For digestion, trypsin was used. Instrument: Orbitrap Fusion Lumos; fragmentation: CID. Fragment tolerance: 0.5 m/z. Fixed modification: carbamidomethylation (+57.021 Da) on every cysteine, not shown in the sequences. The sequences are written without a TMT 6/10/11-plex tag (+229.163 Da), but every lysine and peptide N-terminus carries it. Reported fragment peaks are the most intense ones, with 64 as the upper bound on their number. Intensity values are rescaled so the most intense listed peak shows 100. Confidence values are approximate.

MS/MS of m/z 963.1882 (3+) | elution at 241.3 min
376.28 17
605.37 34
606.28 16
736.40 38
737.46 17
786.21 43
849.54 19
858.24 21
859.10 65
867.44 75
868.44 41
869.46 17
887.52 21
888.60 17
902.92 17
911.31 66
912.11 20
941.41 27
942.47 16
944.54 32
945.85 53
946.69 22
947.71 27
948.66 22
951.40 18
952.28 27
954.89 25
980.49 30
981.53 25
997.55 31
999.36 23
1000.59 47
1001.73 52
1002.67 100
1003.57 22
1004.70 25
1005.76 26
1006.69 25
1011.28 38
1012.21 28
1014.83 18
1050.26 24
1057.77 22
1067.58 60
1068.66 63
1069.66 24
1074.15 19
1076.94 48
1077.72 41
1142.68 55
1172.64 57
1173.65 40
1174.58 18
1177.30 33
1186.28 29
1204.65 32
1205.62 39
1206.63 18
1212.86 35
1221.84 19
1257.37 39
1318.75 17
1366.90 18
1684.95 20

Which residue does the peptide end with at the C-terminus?
Lysine, K.

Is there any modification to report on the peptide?
No, none.

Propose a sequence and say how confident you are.
GLTLSWIGDGNNILHSIMMSAAK
Estimated probability: 99%

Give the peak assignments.
ion	m/z
y1	376.28
y4	605.37
y5	736.40
y6	867.44
y7	980.49
y8	1067.58
y9	1204.65
y16^2	944.54
b6	887.52
b7	1000.59
b9	1172.64
b13^2	786.21
b15^2	911.31
b16^2	954.89
b17^2	1011.28
b18^2	1076.94
y14-H2O^2 or y6-H2O	849.54
y4 M+1	606.28
y5 M+1	737.46
y6 M+1	868.44
b9 M+1	1173.65

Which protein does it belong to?
Ornithine transcarbamylase, mitochondrial (Otc, P00481), residues 188 to 210.

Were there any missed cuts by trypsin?
No, none.

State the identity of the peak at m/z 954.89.
The signal at m/z 954.89 is annotated b16^2: the first 16 residues (GLTLSWIGDGNNILHS), charge 2+.